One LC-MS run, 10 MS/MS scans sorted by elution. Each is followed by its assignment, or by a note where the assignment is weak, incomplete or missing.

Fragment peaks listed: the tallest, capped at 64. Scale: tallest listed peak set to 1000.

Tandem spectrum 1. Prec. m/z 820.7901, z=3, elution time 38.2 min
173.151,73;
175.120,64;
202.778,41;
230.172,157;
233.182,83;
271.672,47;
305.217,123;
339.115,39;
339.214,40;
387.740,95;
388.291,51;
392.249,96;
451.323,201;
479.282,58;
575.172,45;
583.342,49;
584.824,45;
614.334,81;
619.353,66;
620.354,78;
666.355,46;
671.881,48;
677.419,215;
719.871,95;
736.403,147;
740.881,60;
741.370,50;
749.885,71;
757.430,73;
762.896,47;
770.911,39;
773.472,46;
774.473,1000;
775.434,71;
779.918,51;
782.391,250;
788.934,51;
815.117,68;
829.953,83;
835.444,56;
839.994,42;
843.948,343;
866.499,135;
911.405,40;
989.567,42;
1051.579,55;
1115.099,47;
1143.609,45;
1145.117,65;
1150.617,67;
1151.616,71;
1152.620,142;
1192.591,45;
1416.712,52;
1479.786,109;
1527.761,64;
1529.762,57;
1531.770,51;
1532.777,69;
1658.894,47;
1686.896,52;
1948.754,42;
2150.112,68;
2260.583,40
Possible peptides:
1. (tmtpro)-SSSTDQK(tmtpro)ESQPPEK(tmtpro) [0.98]
Theoretical neutral mass: 2459.3325 Da
Precursor neutral mass: 2459.348 Da
Peak identities:
- 451.323: y1
- 677.419: y3
- 339.214: y3^2
- 774.473: y4
- 387.740: y4^2
- 989.567: y6
- 839.994: y9^2
- 392.249: b1
- 479.282: b2
- 782.391: b5
- 671.881: b7^2
- 736.403: b8^2
- 779.918: b9^2
- 1686.896: b10
- 843.948: b10^2
- 770.911: b9-H2O^2
- 1658.894: a10
- 815.117: p-NH3^3
- 305.217: whole tag

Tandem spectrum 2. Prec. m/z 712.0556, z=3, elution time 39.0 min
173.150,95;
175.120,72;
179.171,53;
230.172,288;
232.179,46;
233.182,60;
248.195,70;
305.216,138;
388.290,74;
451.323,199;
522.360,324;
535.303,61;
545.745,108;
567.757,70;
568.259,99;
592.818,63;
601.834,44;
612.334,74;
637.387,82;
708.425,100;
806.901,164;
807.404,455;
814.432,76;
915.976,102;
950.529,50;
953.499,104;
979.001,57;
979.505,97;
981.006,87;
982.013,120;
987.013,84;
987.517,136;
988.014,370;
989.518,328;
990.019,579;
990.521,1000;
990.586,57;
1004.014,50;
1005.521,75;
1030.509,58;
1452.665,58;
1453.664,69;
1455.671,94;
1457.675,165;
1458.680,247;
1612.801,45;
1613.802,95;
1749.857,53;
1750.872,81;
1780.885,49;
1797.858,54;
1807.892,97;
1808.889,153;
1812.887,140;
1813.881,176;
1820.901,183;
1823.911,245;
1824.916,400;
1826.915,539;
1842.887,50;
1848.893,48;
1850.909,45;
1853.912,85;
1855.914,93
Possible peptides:
1. (tmtpro)-GSYTTVRDNQADAK(tmtpro) [0.90]
Theoretical neutral mass: 2133.1311 Da
Precursor neutral mass: 2133.145 Da
Peak identities:
- 451.323: y1
- 522.360: y2
- 637.387: y3
- 708.425: y4
- 950.529: y6
- 612.334: b3
- 814.432: b5
- 535.303: b7^2
- 592.818: b8^2
- 1612.801: b12
- 806.901: b12^2
- 305.216: whole tag

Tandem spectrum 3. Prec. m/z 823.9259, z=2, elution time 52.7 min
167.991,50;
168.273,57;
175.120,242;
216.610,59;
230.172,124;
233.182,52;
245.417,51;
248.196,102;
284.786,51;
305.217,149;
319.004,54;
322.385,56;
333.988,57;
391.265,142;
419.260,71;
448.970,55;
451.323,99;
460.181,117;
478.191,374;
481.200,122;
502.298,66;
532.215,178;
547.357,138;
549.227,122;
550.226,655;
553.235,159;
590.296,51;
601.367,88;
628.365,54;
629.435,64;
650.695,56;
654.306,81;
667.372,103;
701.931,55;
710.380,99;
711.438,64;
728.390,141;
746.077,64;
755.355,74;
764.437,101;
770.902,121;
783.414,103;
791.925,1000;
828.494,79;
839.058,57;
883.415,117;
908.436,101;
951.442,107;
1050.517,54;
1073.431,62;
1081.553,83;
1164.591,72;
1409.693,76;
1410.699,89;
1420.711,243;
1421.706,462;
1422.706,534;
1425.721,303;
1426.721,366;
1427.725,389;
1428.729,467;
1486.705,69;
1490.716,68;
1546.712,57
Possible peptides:
1. (tmtpro)-NM(ox)VVQTNMYAR [0.90]
Theoretical neutral mass: 1645.8241 Da
Precursor neutral mass: 1645.837 Da
Peak identities:
- 175.120: y1
- 654.306: y5
- 755.355: y6
- 883.415: y7
- 1081.553: y9
- 419.260: b1
- 764.437: b4
- 1164.591: y10-CH4SO
- 502.298: b2-CH4SO
- 601.367: b3-CH4SO
- 828.494: b5-CH4SO
- 391.265: a1
- 791.925: p-CH4SO^2
- 305.217: whole tag

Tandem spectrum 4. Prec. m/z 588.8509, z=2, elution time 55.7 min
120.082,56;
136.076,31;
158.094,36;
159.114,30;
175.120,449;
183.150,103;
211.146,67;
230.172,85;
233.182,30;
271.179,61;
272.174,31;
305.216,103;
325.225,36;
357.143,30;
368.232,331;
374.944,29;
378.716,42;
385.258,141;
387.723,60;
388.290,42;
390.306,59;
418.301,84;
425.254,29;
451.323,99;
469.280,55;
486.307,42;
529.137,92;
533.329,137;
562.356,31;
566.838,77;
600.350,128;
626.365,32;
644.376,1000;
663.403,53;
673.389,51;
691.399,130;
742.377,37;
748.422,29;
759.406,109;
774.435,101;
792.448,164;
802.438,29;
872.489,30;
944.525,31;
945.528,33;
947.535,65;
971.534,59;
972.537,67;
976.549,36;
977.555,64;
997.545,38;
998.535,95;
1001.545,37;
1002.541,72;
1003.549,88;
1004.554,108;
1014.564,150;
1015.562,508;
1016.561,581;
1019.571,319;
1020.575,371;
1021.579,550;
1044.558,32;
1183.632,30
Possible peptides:
1. (tmtpro)-LDGTTPIR [0.75]
Precursor neutral mass: 1175.687 Da
Peak identities:
- 175.120: y1
- 385.258: y3
- 486.307: y4
- 644.376: y6
- 759.406: y7
- 418.301: b1
- 533.329: b2
- 691.399: b4
- 792.448: b5
- 158.094: y1-NH3
- 271.179: y2-NH3
- 368.232: y3-NH3
- 469.280: y4-NH3
- 626.365: y6-H2O
- 742.377: y7-NH3
- 673.389: b4-H2O
- 774.435: b5-H2O
- 390.306: a1
- 562.356: a3
- 663.403: a4
- 305.216: whole tag

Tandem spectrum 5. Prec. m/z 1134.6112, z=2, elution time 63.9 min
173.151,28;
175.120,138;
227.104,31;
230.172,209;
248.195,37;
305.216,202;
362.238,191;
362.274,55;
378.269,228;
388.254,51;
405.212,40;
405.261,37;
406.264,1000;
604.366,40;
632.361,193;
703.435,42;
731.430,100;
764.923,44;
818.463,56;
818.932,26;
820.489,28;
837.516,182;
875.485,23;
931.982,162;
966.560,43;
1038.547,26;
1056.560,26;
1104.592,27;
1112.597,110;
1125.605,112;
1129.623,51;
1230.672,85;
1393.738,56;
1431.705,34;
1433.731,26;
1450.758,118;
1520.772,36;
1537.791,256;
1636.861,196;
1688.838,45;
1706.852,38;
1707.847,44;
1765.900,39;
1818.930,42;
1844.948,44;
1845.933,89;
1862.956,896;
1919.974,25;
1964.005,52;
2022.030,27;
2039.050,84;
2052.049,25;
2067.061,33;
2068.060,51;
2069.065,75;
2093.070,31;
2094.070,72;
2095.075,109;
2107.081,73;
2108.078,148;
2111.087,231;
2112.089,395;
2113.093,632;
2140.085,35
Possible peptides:
1. (tmtpro)-TPEVSGYTYEK(tmtpro)TER [0.99]
Theoretical neutral mass: 2267.1931 Da
Precursor neutral mass: 2267.208 Da
Peak identities:
- 175.120: y1
- 405.212: y3
- 837.516: y4
- 966.560: y5
- 1129.623: y6
- 1230.672: y7
- 1393.738: y8
- 1450.758: y9
- 1537.791: y10
- 1636.861: y11
- 818.932: y11^2
- 1765.900: y12
- 1862.956: y13
- 931.982: y13^2
- 406.264: b1
- 632.361: b3
- 731.430: b4
- 818.463: b5
- 875.485: b6
- 1038.547: b7
- 1431.705: b10
- 820.489: y4-NH3
- 1112.597: y6-NH3
- 1433.731: y9-NH3
- 1520.772: y10-NH3
- 1844.948: y13-H2O
- 1845.933: y13-NH3
- 378.269: a1
- 604.366: a3
- 703.435: a4
- 1125.605: p-H2O^2
- 227.104: PE internal
- 305.216: whole tag

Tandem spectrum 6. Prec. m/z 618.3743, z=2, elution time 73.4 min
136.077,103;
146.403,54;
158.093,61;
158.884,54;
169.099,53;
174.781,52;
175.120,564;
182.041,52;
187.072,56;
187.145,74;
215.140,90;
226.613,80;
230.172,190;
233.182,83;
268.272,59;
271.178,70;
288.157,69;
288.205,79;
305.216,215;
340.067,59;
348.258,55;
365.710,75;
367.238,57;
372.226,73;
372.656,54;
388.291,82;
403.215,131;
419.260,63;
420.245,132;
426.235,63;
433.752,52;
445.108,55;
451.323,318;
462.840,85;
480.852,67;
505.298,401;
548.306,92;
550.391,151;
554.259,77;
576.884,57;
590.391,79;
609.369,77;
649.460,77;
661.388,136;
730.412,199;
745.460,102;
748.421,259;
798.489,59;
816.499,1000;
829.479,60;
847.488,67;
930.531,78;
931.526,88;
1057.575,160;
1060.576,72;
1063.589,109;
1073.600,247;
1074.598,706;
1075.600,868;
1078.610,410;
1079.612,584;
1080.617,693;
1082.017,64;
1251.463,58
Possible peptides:
1. (tmtpro)-DAGLSVTLR [0.98]
Theoretical neutral mass: 1234.7206 Da
Precursor neutral mass: 1234.734 Da
Peak identities:
- 175.120: y1
- 288.205: y2
- 745.460: y7
- 816.499: y8
- 420.245: b1
- 548.306: b3
- 661.388: b4
- 748.421: b5
- 847.488: b6
- 158.093: y1-NH3
- 271.178: y2-NH3
- 372.226: y3-NH3
- 798.489: y8-H2O
- 730.412: b5-H2O
- 829.479: b6-H2O
- 930.531: b7-H2O
- 609.369: p-H2O^2
- 288.157: SVT internal
- 305.216: whole tag
- 931.526: b7-H2O iso1

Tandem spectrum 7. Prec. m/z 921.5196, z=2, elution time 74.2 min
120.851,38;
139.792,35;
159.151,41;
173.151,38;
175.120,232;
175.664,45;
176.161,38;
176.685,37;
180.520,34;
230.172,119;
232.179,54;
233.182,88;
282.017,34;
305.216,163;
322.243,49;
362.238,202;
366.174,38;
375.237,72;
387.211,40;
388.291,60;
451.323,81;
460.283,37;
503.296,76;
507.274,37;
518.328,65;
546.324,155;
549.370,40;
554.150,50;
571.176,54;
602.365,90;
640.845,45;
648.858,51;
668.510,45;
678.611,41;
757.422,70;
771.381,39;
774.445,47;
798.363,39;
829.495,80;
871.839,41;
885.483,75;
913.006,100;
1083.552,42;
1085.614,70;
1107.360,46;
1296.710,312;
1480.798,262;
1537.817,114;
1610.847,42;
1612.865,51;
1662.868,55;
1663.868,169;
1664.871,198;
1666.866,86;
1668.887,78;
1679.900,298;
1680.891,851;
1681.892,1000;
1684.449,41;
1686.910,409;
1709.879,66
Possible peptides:
1. (tmtpro)-GPSPNQQNIVQSLR [0.99]
Theoretical neutral mass: 1841.0080 Da
Precursor neutral mass: 1841.025 Da
Peak identities:
- 175.120: y1
- 375.237: y3
- 503.296: y4
- 602.365: y5
- 829.495: y7
- 1085.614: y9
- 1296.710: y11
- 648.858: y11^2
- 1480.798: y13
- 362.238: b1
- 546.324: b3
- 757.422: b5
- 885.483: b6
- 518.328: a3
- 913.006: p-NH3^2
- 305.216: whole tag

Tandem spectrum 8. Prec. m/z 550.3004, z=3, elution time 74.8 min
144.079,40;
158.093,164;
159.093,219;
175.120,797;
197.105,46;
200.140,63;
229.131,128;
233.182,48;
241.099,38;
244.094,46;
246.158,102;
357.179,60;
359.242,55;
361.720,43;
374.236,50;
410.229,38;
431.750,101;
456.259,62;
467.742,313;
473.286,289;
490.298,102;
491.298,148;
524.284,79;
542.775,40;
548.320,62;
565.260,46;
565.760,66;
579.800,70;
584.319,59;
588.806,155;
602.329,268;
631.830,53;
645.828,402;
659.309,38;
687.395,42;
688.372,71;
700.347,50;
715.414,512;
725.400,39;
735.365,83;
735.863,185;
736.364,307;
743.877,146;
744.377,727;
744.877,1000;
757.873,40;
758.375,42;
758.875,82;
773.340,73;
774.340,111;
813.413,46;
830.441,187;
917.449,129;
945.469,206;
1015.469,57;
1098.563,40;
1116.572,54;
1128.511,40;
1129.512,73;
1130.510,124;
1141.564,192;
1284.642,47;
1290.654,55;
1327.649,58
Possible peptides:
1. (tmtpro)-WGRDDIENIAR [0.99]
Theoretical neutral mass: 1647.8654 Da
Precursor neutral mass: 1647.879 Da
Peak identities:
- 175.120: y1
- 246.158: y2
- 359.242: y3
- 473.286: y4
- 602.329: y5
- 715.414: y6
- 830.441: y7
- 945.469: y8
- 579.800: y10^2
- 491.298: b1
- 548.320: b2
- 410.229: b4^2
- 467.742: b5^2
- 524.284: b6^2
- 588.806: b7^2
- 1290.654: b8
- 645.828: b8^2
- 158.093: y1-NH3
- 229.131: y2-NH3
- 456.259: y4-NH3
- 584.319: y5-H2O
- 813.413: y7-NH3
- 542.775: y9-NH3^2
- 1141.564: y10-NH3
- 687.395: b3-NH3
- 917.449: b5-NH3
- 244.094: EN internal
- 357.179: IEN internal
- 159.093: immonium W

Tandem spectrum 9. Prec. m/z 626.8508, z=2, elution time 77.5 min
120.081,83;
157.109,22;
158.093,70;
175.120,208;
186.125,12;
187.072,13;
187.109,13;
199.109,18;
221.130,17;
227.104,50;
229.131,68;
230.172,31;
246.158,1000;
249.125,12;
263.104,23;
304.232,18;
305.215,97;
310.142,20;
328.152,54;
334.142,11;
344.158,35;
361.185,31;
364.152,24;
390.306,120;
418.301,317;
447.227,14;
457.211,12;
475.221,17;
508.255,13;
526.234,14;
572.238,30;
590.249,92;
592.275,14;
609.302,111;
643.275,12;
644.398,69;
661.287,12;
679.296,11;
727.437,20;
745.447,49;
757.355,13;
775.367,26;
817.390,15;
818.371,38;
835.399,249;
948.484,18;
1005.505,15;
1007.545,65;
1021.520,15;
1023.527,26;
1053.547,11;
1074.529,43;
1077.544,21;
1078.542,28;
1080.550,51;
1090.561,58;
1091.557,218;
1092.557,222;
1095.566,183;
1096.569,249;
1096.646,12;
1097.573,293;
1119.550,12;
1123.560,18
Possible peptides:
1. (tmtpro)-LTPEFDAR [0.25]
Precursor neutral mass: 1251.687 Da
Peak identities:
- 175.120: y1
- 246.158: y2
- 361.185: y3
- 508.255: y4
- 835.399: y7
- 418.301: b1
- 745.447: b4
- 1007.545: b6
- 157.109: y1-H2O
- 158.093: y1-NH3
- 229.131: y2-NH3
- 344.158: y3-NH3
- 817.390: y7-H2O
- 818.371: y7-NH3
- 727.437: b4-H2O
- 390.306: a1
- 187.072: DA internal
- 199.109: TP internal
- 227.104: PE internal
- 263.104: FD internal
- 310.142: TPE-H2O internal
- 328.152: TPE internal
- 334.142: FDA internal
- 475.221: TPEF internal
- 120.081: immonium F
- 305.215: whole tag

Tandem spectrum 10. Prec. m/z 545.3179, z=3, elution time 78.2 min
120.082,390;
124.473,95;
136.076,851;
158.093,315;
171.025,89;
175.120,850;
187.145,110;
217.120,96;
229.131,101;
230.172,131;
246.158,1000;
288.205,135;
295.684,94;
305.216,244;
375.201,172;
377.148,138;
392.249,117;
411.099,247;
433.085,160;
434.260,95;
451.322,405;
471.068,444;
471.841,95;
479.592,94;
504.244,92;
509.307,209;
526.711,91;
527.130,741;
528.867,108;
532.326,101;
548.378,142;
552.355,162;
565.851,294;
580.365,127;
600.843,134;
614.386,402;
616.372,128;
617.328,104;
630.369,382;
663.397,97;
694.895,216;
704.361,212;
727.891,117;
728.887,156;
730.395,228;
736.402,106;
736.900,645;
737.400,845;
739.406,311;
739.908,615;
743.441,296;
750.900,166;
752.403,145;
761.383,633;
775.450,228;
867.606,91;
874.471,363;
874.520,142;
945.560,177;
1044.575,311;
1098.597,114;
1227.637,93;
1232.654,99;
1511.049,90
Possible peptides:
1. (tmtpro)-ERGLLGSLEEAR [0.90]
Theoretical neutral mass: 1632.9120 Da
Precursor neutral mass: 1632.932 Da
Peak identities:
- 175.120: y1
- 246.158: y2
- 375.201: y3
- 504.244: y4
- 617.328: y5
- 704.361: y6
- 761.383: y7
- 874.471: y8
- 1044.575: y10
- 600.843: y11^2
- 434.260: b1
- 295.684: b2^2
- 509.307: b7^2
- 565.851: b8^2
- 630.369: b9^2
- 694.895: b10^2
- 158.093: y1-NH3
- 229.131: y2-NH3
- 743.441: b4-NH3
- 305.216: whole tag

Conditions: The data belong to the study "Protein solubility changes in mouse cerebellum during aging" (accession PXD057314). Biological source: Mus musculus. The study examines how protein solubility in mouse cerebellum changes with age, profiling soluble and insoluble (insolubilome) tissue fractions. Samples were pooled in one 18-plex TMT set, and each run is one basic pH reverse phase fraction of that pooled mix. Sample details: run type: fraction series; material: cerebellum; fraction: 64. Proteins were digested with trypsin. The measurements used Orbitrap Exploris 480 as the mass spectrometer and HCD for fragmentation.